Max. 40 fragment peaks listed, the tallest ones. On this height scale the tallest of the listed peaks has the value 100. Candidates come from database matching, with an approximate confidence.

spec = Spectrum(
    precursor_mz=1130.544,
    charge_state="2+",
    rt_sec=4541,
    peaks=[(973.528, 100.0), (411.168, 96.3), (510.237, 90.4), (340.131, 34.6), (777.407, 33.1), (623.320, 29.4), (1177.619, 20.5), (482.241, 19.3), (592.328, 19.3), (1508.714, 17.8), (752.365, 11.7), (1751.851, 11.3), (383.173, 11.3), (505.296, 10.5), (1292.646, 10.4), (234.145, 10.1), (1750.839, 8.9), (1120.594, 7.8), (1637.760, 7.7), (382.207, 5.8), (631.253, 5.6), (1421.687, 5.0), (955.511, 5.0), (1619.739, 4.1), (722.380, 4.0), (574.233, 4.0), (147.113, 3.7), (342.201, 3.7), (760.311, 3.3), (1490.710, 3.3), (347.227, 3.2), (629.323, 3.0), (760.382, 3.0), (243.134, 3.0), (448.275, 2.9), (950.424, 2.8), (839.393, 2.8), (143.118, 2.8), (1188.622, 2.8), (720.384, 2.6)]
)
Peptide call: C[Pyro-carbamidomethyl]PVAVLESEDGFPVGQSGTLSK [moderate, 70%]; else something unlisted [very low, 30%]
Fragment annotation: 973.528 is y(10), 411.168 is b(4), 510.237 is b(5), 340.131 is b(3), 777.407 is y(8), 623.320 is b(6), 1177.619 is y(12), 482.241 is a(5), 592.328 is y(6), 1508.714 is y(15), 752.365 is b(7), 1751.851 is y(17) iso1, 383.173 is a(4), 505.296 is y(5), 1292.646 is y(13), 234.145 is y(2), 1750.839 is y(17), 1120.594 is y(11), 1637.760 is y(16), 382.207 is internal-PVGQ, 1421.687 is y(14), 955.511 is y(10)-H2O, 1619.739 is y(16)-H2O, 147.113 is y(1), 342.201 is internal-VLE, 1490.710 is y(15)-H2O, 347.227 is y(3), 760.382 is y(8)-NH3, 243.134 is internal-LE, 448.275 is y(4), 950.424 is b(9)-H2O, 839.393 is b(8), 720.384 is y(7)

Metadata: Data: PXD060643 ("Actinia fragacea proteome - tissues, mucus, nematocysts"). Species: Actinia fragacea. Conditions of this sample: extract: SDT buffer protein extract, trypsin digest. Peptides were produced with trypsin as the protease. Tandem mass spectra were obtained on Q Exactive HF.